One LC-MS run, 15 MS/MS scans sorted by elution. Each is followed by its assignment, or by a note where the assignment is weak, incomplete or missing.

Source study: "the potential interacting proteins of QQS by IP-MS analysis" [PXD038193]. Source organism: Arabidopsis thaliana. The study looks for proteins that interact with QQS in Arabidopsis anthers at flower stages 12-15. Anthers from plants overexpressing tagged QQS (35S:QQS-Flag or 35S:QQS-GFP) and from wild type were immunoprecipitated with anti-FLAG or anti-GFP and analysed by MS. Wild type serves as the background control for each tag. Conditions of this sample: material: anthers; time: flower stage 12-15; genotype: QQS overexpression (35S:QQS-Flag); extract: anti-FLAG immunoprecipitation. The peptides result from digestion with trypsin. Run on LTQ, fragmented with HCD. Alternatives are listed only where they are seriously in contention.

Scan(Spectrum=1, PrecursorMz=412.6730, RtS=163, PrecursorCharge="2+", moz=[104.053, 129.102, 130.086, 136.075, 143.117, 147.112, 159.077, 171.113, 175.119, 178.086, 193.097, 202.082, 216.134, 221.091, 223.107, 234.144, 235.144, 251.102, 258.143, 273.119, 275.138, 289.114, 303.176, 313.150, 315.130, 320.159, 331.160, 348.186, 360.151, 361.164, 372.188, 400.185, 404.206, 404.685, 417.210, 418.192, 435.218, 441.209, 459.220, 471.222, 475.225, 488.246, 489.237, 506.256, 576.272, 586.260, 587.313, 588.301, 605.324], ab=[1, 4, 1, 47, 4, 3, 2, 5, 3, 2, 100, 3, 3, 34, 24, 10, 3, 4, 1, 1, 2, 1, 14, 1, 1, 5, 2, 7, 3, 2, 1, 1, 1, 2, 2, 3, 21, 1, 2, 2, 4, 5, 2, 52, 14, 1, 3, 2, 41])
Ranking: unknown
Precursor neutral mass: 823.331 Da

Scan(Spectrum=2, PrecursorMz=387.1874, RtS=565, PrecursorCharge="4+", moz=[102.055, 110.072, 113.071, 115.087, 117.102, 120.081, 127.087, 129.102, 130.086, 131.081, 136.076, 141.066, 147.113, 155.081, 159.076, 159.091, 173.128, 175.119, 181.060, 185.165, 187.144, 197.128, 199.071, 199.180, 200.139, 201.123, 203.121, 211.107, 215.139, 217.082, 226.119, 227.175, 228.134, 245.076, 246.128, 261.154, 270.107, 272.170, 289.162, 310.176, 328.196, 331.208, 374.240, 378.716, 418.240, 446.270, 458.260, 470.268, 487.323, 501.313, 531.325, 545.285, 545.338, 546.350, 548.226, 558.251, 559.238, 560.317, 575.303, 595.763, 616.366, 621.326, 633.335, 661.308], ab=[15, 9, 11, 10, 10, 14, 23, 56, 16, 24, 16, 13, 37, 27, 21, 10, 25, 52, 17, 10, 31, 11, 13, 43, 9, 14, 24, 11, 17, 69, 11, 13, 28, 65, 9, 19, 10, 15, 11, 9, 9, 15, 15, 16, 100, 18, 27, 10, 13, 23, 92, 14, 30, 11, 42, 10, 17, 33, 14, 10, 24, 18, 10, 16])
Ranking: none found
Precursor neutral mass: 1544.720 Da

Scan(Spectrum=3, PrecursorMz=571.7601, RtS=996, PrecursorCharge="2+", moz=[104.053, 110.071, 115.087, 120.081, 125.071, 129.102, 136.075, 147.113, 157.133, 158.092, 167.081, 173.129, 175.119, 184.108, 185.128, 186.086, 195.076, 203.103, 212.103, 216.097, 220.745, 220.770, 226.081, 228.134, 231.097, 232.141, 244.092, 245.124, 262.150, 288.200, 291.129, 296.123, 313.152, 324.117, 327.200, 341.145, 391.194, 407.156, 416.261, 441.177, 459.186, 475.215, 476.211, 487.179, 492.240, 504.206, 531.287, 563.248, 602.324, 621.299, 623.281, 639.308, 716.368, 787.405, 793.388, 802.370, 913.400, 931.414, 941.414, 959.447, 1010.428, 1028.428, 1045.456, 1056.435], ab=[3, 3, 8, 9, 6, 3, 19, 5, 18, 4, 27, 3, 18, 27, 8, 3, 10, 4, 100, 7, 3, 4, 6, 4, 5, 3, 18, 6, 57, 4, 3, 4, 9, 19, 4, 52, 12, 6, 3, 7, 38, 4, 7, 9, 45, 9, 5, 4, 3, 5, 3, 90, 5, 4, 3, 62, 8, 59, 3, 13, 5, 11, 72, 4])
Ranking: unknown
Precursor neutral mass: 1141.506 Da

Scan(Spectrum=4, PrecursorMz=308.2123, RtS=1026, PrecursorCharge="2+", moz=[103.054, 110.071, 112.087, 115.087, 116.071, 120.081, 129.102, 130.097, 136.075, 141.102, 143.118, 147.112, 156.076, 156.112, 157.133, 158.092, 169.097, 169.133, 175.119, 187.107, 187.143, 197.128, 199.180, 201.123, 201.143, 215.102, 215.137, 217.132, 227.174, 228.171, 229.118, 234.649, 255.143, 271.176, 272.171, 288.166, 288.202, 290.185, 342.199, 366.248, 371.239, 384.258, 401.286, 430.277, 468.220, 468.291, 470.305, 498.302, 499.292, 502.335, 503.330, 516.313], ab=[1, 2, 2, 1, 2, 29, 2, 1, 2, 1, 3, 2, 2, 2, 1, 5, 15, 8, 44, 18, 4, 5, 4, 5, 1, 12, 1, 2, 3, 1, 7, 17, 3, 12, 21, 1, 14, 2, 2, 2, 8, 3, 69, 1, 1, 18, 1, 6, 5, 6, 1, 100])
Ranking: no confident match
Precursor neutral mass: 614.410 Da

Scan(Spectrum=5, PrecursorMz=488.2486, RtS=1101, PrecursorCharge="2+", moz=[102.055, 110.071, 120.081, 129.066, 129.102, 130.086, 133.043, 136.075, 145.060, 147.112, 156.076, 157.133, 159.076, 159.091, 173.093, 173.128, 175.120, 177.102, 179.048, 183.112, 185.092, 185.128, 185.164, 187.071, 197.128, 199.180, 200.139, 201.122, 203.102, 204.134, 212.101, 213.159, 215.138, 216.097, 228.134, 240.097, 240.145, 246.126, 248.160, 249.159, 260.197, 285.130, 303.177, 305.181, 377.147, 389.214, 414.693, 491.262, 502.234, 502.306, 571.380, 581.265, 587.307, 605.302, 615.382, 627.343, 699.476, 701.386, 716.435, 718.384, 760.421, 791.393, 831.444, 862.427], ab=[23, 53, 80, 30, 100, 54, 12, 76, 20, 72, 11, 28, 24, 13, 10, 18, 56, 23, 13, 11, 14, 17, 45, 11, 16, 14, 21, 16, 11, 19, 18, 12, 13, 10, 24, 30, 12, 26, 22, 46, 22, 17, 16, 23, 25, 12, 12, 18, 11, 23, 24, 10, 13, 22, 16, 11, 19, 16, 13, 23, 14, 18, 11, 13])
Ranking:
1. EQLNWGTK	fairly high
Theoretical neutral mass: 974.4821 Da
Mass error: +0.5 ppm
Precursor neutral mass: 974.483 Da
Assigned peaks:
y1: 147.112
y2: 248.160
y3: 305.181
y4: 491.262
y5: 605.302
y6: 718.384
y1-H2O: 129.102
y1-NH3: 130.086
b2-H2O: 240.097
a1: 102.055
Imm-W: 159.091

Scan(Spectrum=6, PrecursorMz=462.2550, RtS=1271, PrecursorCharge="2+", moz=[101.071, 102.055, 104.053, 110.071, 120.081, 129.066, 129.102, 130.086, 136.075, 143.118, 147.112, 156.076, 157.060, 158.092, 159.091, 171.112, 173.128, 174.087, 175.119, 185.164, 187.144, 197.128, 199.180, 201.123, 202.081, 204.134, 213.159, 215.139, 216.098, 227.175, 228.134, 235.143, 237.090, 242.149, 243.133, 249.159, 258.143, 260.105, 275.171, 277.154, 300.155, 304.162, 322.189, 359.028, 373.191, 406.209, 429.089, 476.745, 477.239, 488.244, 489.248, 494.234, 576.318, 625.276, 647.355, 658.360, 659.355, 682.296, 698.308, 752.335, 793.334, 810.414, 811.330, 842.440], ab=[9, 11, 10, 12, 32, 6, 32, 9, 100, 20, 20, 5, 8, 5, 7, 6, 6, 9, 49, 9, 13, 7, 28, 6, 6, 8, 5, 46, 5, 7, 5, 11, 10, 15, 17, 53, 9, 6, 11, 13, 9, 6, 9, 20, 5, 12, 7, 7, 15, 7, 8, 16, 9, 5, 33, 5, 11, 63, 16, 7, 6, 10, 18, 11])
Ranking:
1. LYAGIMQK	high
Theoretical neutral mass: 922.4946 Da
Mass error: +0.9 ppm
Precursor neutral mass: 922.495 Da
Assigned peaks:
y1: 147.112
y2: 275.171
y3: 406.209
y5: 576.318
y6: 647.355
y7: 810.414
b2: 277.154
y1-H2O: 129.102
y1-NH3: 130.086
y2-NH3: 258.143
a2: 249.159
AGI internal: 242.149
IMQ internal: 373.191
Imm-Q: 101.071
Imm-M: 104.053
Imm-Y: 136.075

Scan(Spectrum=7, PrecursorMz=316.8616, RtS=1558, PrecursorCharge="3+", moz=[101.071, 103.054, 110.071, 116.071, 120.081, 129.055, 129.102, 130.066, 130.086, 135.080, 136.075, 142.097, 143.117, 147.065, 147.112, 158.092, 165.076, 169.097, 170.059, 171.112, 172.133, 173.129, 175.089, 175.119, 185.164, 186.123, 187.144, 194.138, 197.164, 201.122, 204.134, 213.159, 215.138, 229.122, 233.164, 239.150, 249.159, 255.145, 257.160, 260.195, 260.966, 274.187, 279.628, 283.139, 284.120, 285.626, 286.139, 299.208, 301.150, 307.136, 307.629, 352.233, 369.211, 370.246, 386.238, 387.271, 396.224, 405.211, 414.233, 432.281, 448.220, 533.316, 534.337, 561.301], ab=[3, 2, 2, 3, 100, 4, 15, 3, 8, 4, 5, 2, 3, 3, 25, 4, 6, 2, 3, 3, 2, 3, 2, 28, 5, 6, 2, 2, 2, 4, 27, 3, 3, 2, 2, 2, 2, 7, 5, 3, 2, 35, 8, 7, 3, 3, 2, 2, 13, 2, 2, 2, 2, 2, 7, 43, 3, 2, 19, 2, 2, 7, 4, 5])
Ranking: no reliable match
Precursor neutral mass: 947.563 Da

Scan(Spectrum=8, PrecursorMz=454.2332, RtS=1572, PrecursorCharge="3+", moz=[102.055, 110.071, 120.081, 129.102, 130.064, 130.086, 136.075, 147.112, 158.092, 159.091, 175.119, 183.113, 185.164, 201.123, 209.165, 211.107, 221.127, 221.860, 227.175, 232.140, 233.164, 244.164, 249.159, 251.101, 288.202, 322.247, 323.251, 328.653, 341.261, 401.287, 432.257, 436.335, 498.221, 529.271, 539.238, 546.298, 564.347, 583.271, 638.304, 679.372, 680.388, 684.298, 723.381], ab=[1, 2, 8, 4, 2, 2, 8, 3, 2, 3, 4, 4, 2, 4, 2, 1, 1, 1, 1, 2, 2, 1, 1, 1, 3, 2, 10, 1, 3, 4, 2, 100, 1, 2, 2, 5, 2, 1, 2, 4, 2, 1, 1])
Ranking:
1. EKEEWINSIGR	fairly high
Theoretical neutral mass: 1359.6783 Da
Mass error: -0.4 ppm
Precursor neutral mass: 1359.678 Da
Assigned peaks:
y1: 175.119
y2: 232.140
y4: 432.257
y5: 546.298
y1-NH3: 158.092
y5-NH3: 529.271
b4-H2O: 498.221
b5-H2O: 684.298
a1: 102.055
Imm-W: 159.091

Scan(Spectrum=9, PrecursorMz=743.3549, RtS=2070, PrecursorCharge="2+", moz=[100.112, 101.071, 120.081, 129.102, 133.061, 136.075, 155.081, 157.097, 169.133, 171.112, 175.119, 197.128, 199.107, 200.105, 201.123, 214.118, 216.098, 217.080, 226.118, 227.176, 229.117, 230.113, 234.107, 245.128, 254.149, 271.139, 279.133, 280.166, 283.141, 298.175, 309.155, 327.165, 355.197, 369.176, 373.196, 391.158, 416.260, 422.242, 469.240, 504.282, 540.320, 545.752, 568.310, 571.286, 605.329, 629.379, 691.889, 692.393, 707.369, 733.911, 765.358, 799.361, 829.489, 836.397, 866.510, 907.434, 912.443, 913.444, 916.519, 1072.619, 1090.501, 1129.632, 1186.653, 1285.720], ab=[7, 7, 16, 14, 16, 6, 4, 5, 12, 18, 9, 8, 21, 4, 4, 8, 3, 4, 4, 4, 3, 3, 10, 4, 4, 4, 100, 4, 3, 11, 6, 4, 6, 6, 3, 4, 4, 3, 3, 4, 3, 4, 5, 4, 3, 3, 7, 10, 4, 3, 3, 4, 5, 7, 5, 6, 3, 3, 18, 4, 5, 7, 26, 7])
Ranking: unidentified
Precursor neutral mass: 1484.695 Da
Seems to contain ions of: TPVGGGVSSLNVQLR [z=2] - y1 175.119, b2 199.107, b3 298.175, b4 355.197, y3 416.260, b6 469.240, b7 568.310, y7 829.489, y8 916.519, y11 1129.632, y12 1186.653, y13 1285.720

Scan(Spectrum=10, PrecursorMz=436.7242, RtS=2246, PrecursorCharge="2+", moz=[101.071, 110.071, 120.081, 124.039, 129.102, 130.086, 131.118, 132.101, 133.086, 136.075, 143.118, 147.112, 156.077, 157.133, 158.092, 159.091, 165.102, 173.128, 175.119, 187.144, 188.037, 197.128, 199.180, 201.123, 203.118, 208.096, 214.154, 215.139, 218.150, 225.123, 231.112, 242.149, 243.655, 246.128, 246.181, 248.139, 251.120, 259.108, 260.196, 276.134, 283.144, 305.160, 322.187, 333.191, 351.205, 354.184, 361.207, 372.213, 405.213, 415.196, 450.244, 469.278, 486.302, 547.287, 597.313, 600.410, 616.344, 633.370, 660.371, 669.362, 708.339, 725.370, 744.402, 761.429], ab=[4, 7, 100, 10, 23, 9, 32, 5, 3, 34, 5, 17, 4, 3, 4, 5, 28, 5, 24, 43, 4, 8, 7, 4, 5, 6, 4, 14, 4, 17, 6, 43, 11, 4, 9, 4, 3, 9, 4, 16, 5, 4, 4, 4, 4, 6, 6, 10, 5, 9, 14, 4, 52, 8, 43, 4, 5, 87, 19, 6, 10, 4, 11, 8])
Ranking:
1. FQFGAFR	fairly high
Theoretical neutral mass: 871.4341 Da
Mass error: -0.3 ppm
Precursor neutral mass: 871.434 Da
Assigned peaks:
y1: 175.119
y2: 322.187
y4: 450.244
y5: 597.313
y6: 725.370
b2: 276.134
y1-NH3: 158.092
y2-NH3: 305.160
y6-NH3: 708.339
b2-NH3: 259.108
a2: 248.139
Imm-Q: 101.071
Imm-F: 120.081

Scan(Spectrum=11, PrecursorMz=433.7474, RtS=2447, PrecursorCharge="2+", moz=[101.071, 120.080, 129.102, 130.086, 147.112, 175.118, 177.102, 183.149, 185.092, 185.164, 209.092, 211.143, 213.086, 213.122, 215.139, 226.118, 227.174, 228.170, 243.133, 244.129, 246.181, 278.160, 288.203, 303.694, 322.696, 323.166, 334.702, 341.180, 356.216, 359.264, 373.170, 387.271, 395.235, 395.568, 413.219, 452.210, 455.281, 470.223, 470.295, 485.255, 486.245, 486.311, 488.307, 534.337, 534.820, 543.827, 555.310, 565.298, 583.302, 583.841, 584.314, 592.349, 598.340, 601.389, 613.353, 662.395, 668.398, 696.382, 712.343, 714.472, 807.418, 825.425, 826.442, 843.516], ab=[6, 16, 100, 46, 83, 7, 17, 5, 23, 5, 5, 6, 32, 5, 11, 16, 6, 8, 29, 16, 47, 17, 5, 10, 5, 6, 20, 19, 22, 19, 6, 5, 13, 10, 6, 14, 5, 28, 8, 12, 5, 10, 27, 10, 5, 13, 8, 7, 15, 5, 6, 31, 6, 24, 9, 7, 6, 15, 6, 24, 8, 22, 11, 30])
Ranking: no peptide assigned
Precursor neutral mass: 865.480 Da
Seems to contain ions of: IPDKEILEIVK [z=3] - y1 147.112, b2 211.143, y2 246.181, y3 359.264, y4 488.307, y5 601.389, y6 714.472, y7 843.516

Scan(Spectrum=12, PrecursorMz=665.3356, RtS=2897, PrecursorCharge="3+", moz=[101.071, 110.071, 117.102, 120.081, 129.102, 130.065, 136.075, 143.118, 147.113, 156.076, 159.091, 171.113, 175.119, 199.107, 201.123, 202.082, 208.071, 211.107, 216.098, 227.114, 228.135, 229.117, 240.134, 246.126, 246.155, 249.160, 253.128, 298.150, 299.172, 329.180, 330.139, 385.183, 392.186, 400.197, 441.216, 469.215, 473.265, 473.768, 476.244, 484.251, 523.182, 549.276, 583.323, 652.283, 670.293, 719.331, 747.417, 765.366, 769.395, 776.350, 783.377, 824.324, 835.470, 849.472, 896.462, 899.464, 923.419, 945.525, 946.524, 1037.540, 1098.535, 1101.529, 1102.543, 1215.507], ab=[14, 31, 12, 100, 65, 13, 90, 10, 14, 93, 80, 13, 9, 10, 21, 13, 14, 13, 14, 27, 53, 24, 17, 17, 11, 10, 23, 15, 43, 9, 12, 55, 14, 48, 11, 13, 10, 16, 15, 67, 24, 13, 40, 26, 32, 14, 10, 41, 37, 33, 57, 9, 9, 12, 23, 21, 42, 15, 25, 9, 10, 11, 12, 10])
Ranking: none found
Precursor neutral mass: 1992.985 Da

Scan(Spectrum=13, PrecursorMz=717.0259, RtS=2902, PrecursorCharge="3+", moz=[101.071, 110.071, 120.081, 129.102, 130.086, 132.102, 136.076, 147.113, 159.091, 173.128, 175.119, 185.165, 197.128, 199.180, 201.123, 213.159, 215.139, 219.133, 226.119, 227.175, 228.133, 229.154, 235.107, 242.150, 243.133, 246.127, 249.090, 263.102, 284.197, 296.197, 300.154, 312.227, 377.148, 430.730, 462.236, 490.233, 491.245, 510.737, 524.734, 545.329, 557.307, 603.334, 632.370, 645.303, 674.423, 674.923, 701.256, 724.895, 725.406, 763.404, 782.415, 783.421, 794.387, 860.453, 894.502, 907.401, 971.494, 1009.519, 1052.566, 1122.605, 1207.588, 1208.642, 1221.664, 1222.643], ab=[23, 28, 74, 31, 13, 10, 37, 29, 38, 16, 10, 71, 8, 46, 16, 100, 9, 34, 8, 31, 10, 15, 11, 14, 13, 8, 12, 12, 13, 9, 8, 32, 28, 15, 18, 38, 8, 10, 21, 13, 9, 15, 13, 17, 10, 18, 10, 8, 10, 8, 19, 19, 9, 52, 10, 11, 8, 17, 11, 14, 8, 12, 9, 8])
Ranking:
1. FDWDHPLHLQPMSPTTVK	fairly high
Theoretical neutral mass: 2148.0462 Da
Mass error: +4.5 ppm
Precursor neutral mass: 2148.056 Da
Assigned peaks:
y1: 147.113
y5: 545.329
y7: 763.404
y8: 860.453
y8(2+): 430.730
y13(2+): 724.895
b2: 263.102
b8(2+): 524.734
b10(2+): 645.303
y1-H2O: 129.102
y1-NH3: 130.086
y2-NH3: 229.154
y9-NH3: 971.494
a2: 235.107
PTT internal: 300.154
Imm-Q: 101.071
Imm-H: 110.071
Imm-F: 120.081
Imm-W: 159.091

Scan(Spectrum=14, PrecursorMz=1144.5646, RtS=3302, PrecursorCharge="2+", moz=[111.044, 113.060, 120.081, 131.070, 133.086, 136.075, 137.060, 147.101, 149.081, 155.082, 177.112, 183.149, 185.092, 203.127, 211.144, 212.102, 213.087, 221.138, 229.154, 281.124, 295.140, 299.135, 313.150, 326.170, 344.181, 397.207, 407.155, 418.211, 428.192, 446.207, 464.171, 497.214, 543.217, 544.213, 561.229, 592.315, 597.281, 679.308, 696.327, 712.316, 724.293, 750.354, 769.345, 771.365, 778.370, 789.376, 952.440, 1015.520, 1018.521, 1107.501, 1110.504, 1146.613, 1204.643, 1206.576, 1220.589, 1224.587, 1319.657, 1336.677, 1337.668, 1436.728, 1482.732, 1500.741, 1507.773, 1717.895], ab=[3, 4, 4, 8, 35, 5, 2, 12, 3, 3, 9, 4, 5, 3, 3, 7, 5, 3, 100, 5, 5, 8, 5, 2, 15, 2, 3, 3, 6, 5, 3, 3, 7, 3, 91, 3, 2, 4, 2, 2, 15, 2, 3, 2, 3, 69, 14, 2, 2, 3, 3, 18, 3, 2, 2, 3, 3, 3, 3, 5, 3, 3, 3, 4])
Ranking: none found
Precursor neutral mass: 2287.115 Da

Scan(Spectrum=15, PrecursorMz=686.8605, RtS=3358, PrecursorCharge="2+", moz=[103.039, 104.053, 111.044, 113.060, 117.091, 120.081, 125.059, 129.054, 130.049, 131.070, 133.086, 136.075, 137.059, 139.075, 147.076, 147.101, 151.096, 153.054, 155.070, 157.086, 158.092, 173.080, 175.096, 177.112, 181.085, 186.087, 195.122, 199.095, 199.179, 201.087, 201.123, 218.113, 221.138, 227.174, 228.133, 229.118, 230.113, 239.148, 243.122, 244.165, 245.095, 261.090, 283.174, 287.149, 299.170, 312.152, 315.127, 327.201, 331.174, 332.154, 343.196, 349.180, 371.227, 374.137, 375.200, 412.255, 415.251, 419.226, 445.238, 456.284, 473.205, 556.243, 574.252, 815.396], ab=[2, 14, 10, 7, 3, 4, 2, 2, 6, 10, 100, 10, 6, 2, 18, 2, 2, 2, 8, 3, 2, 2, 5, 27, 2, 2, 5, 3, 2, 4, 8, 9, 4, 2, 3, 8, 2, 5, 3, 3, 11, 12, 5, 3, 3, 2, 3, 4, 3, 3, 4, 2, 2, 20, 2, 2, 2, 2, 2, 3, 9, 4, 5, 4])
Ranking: no peptide assigned
Precursor neutral mass: 1371.706 Da